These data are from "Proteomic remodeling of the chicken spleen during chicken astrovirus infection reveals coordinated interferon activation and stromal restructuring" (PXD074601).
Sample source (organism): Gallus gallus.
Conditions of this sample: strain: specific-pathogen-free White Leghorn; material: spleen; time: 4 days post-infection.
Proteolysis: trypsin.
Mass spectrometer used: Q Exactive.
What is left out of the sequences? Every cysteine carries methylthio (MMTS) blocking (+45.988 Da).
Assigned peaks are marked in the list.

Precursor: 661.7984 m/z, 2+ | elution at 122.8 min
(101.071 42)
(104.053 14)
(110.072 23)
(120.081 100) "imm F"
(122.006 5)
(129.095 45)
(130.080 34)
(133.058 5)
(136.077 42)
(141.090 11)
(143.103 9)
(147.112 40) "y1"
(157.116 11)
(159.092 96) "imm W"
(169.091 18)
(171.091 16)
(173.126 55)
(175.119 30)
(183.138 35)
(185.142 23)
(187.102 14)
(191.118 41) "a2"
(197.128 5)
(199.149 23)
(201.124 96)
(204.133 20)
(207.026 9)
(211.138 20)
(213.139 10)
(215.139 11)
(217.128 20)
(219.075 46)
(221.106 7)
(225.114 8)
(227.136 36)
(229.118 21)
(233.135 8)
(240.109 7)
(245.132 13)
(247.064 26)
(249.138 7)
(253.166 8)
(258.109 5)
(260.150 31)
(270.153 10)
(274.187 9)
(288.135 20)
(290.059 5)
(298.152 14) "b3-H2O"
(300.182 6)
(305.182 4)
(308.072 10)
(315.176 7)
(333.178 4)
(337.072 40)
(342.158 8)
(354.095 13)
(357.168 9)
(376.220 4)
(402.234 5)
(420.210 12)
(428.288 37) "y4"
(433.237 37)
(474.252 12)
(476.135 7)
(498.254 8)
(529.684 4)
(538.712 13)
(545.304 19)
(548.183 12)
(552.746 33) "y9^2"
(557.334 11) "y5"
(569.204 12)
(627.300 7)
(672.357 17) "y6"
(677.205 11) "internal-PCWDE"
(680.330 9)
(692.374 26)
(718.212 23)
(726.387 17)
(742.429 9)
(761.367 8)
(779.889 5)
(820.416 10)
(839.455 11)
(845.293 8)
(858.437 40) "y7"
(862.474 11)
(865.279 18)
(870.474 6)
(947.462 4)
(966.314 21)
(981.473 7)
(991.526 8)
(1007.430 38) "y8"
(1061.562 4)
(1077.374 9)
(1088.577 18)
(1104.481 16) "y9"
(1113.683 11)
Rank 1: AFPCWDEPAIK [almost certain]
PTMs: only the fixed ones | Monoisotopic mass: 1321.5835 Da | Mass error: -1.0 ppm | Explained intensity: 26% | Measured neutral mass: 1321.582 Da | Stretches of unproven order: A1-F2, P8-I10